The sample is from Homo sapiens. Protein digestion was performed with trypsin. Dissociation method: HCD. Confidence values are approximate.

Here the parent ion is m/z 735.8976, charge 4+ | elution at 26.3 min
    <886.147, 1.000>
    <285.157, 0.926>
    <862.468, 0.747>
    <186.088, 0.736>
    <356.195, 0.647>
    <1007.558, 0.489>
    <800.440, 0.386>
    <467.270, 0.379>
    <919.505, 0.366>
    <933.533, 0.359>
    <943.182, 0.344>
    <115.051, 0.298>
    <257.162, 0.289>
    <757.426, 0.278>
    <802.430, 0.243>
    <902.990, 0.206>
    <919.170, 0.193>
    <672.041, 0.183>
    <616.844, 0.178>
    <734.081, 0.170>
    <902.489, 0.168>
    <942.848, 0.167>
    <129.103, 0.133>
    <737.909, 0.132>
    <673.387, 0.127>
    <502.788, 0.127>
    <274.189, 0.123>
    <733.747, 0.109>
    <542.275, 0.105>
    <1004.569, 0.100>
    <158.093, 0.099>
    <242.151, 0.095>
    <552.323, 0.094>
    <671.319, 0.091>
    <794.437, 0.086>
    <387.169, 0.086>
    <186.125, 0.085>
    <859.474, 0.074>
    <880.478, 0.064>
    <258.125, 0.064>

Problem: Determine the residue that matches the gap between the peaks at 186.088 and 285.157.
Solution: Observed 99.069, residue mass 99.068, matched to valine (V).

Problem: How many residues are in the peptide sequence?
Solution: Number of residues: 27.

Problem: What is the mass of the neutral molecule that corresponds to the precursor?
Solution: Taking the proton mass 1.00728 off the m/z and then multiplying by 4 gives 2939.561 Da.

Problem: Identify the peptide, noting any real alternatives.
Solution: (+43.01)-AAVAWEAGKPLSIEEIEVAPPKAHEVR (0.99)

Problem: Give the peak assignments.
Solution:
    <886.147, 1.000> y24+++
    <285.157, 0.926> b3
    <862.468, 0.747> y23+++
    <186.088, 0.736> b2
    <356.195, 0.647> b4
    <1007.558, 0.489> y18++
    <800.440, 0.386> y22+++
    <467.270, 0.379> y8++
    <919.505, 0.366> y25+++ M+1
    <933.533, 0.359> y8
    <943.182, 0.344> y26+++ M+1
    <115.051, 0.298> b1
    <257.162, 0.289> a3
    <757.426, 0.278> y21+++
    <802.430, 0.243> y14++
    <902.990, 0.206> y16++ M+1
    <919.170, 0.193> y25+++
    <672.041, 0.183> y18+++
    <616.844, 0.178> y11++
    <734.081, 0.170> y20+++ M+1
    <902.489, 0.168> y16++
    <942.848, 0.167> y26+++
    <129.103, 0.133> n/a
    <737.909, 0.132> y13++
    <673.387, 0.127> y12++
    <502.788, 0.127> y9++
    <274.189, 0.123> y2
    <733.747, 0.109> y20+++
    <542.275, 0.105> b5
    <1004.569, 0.100> y9
    <158.093, 0.099> a2
    <242.151, 0.095> int AVA
    <552.323, 0.094> y10++
    <671.319, 0.091> b6
    <794.437, 0.086> n/a
    <387.169, 0.086> int AWE
    <186.125, 0.085> int GK
    <859.474, 0.074> n/a
    <880.478, 0.064> n/a
    <258.125, 0.064> int AW

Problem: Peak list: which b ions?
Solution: b1, b2, b3, b4, b5 and b6.

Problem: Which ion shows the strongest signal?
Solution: The peak at m/z 886.147 comes from y24+++, that is, the last 24 residues (AWEAGKPLSIEEIEVAPPKAHEVR), charge 3+.

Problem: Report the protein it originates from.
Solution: Alcohol dehydrogenase class-3 (ADH5, P11766), residues 10 to 36.

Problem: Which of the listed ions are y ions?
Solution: y2, y8, y9, y10, y11, y12, y13, y14, y16, y18, y20, y21, y22, y23, y24, y25 and y26.